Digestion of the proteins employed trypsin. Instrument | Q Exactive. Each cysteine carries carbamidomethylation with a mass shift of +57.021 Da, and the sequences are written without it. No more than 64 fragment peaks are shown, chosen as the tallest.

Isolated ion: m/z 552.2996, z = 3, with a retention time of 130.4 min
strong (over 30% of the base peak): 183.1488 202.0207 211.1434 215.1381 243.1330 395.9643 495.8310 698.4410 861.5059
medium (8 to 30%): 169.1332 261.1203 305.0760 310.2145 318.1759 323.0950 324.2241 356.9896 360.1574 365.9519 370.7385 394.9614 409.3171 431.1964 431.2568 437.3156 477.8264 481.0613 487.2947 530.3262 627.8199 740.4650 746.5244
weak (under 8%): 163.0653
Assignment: LMDAIDAGQPLVLNGK
Probability: 90%
Also possible: none close
Formula: C72H123N19O23S
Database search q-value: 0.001
Observed mass: 1653.877 Da
Matched peaks: [(318.1759, "y3"), (360.1574, "b3"), (370.7385, "y7²⁺"), (431.1964, "b4"), (431.2568, "y4"), (530.3262, "y5"), (740.4650, "y7")]